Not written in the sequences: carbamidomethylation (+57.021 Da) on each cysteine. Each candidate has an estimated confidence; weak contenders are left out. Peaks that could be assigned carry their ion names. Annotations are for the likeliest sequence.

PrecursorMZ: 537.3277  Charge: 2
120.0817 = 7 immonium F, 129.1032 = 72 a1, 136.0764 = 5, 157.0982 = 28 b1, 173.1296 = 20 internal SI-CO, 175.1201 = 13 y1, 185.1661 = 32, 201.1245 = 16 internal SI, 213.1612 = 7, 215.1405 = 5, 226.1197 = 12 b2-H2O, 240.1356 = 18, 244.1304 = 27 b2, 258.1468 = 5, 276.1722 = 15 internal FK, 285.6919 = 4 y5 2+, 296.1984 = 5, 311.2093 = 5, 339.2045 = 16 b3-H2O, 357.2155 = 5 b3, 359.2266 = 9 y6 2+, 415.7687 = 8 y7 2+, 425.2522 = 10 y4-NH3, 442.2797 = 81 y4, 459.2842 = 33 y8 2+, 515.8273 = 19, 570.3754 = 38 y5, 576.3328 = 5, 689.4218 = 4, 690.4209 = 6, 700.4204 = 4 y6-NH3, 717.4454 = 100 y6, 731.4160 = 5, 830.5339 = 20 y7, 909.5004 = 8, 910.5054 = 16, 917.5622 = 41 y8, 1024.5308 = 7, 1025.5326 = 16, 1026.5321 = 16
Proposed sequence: (carb)-ISIFKPGLR
Match probability: 90%
Elemental formula: C50H84N14O12
Calculated monoisotopic mass: 1072.6393 Da
Error: +1.4 ppm
Share of listed intensity explained: 76%
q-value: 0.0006
Protein's organism: Trichoplusia ni
Neutral mass: 1072.641 Da
Stretches of unproven order: P6-L8

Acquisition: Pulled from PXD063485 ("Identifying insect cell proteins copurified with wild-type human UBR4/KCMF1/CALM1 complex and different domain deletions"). Organism of origin: Trichoplusia ni. Complexes overexpressed in High Five cells, purified by HisTrap and size-exclusion chromatography; in-solution urea denaturation, DTT/IAA, digestion with trypsin, LysC or AspN (semi-specific N-terminal search); Orbitrap Exploris 480. The proteins were cleaved with trypsin. Precursors were fragmented using HCD; instrument: Orbitrap Exploris 480.